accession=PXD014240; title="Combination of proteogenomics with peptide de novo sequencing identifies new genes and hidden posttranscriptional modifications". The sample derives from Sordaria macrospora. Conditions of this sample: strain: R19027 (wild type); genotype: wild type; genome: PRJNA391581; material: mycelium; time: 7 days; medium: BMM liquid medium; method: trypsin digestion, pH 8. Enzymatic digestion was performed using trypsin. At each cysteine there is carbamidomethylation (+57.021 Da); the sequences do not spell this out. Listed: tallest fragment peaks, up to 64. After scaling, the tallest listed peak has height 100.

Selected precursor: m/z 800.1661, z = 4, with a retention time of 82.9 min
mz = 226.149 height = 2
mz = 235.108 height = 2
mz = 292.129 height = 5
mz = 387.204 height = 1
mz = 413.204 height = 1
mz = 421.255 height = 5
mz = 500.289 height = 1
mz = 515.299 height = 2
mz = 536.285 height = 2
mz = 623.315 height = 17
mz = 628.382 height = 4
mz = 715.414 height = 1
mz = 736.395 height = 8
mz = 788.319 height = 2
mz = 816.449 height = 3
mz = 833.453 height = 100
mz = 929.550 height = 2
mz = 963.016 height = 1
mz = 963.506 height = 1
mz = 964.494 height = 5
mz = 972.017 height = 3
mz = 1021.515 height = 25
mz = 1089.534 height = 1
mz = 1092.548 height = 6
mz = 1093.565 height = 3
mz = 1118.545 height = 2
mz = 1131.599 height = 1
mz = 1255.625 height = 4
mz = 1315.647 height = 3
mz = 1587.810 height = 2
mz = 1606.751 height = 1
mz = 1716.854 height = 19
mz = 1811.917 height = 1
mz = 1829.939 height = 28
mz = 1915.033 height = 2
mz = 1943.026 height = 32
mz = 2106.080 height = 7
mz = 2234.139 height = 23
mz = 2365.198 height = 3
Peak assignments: 421.255: y3; 536.285: y4; 623.315: y5; 736.395: y6; 833.453: y7; 964.494: y8; 1021.515: y9; 1092.548: y10; 1255.625: y11; 515.299: b5; 628.382: b6; 715.414: b7; 929.550: b9; 1131.599: b11; 1587.810: b15; 1716.854: b16; 1829.939: b17; 1943.026: b18; 972.017: b18++; 2106.080: b19; 2234.139: b21; 2365.198: b22; 1811.917: b17-H2O; 963.016: b18-H2O++; 963.506: b18-NH3++; 1915.033: a18; 235.108: internal YA; 292.129: internal YAG; 387.204: internal PAAF; 413.204: internal PISD; 500.289: internal PAAFI
Call: KPAAFISTISDDRGQELLYAGMPISDVFR - firm
Modified residues: none
Molecular formula: C143H225N37O44S
Calculated monoisotopic mass: 3196.6227 Da
Mass error: +3.9 ppm
Share of listed intensity explained: 95%
Bond coverage: 17 of 28
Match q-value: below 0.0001
Protein match: ATP citrate synthase (acl1, A0A8S8ZNB4)